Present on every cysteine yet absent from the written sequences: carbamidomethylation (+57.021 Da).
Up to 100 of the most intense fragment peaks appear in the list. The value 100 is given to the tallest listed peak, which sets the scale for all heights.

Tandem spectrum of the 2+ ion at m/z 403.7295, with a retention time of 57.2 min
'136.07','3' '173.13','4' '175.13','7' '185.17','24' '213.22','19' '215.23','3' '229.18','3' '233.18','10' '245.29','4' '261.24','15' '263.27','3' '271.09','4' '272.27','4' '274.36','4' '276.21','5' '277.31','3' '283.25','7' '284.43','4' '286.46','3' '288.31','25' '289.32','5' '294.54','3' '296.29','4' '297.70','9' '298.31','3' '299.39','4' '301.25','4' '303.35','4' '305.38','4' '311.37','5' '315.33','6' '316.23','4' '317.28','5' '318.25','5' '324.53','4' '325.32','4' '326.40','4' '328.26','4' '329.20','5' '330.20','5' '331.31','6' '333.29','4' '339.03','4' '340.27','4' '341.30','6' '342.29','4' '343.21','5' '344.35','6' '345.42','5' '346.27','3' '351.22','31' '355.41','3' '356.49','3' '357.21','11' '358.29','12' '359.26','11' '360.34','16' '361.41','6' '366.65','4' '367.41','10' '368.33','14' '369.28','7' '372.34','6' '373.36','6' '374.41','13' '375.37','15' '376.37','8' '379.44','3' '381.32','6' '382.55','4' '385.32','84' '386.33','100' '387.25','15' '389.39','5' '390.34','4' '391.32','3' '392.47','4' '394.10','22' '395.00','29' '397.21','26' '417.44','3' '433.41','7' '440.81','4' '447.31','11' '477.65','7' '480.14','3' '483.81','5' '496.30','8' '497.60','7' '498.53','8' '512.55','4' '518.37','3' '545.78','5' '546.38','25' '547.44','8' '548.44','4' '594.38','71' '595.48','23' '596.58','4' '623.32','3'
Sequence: VLFSANR
ID confidence: fairly confident, 95%
Mods: none
Elemental formula: C36H59N11O10
Monoisotopic mass: 805.4446 Da
Share of listed intensity explained: 21%
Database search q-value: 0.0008
Organism: Homo sapiens
Precursor neutral mass: 805.444 Da
Fragment ions: 175.13 (y1), 185.17 (a2), 213.22 (b2), 297.70 (y5^2), 360.34 (b3 or y3), 395.00 (precursor-H2O^2), 447.31 (y4 or b4), 518.37 (b5), 594.38 (y5), 595.48 (y5 13C)

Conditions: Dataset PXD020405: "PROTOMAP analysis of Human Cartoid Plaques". Origin (species): Homo sapiens. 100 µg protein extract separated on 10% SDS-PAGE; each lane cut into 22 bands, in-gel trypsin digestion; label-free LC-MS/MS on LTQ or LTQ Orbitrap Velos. Sample conditions: material: carotid atherosclerotic plaque tissue; clinical group: carotid atherosclerosis; method: SDS-PAGE in-gel tryptic digest, label-free LC-MS/MS; fraction: gel band 18. Proteolysis: trypsin. Precursors were fragmented using CID. Low-resolution MS/MS; allow 0.5 m/z on fragment masses.